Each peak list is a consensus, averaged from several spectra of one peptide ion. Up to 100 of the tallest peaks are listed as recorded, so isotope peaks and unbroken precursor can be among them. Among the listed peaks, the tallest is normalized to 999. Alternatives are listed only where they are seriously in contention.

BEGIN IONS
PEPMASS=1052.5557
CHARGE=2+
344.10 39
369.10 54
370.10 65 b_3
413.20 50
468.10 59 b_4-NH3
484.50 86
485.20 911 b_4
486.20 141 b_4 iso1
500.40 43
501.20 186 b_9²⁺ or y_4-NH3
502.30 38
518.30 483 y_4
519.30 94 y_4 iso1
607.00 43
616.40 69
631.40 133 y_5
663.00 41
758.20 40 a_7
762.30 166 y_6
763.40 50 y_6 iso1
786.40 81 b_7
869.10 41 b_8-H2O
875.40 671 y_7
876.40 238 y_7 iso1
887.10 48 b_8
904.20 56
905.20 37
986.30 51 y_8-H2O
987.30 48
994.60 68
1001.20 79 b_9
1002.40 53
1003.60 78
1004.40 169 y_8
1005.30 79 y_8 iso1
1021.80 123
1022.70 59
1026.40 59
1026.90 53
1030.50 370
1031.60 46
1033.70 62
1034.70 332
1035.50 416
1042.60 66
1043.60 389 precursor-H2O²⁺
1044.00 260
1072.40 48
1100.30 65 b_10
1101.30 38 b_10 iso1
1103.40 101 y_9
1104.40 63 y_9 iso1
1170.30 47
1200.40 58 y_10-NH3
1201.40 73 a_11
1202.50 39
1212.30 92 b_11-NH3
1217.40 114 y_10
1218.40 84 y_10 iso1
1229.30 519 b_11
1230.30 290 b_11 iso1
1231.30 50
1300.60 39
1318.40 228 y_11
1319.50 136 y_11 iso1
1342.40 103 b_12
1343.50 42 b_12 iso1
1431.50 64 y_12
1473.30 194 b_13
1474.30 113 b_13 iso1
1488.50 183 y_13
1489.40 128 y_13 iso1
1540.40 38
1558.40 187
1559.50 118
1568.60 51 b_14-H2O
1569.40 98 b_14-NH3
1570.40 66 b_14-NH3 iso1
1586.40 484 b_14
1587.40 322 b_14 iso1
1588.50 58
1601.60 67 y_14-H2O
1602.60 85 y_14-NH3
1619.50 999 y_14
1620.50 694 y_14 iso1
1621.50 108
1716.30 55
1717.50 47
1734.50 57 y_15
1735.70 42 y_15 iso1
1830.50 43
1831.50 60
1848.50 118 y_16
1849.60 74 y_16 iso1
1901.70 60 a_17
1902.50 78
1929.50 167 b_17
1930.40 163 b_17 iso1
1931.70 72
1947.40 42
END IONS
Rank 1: VRNDMGLTNVEIMIPFVR
Posterior probability: 0.99
Modified residues: none | Bond coverage: 14 of 17 | Source protein: Phosphoenolpyruvate synthase (ppsA, P23538) | Protein's organism: Escherichia coli

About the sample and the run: Taxonomy: Escherichia coli. Peptide fragmentation: CID. Fragment m/z values are accurate only to about 0.5.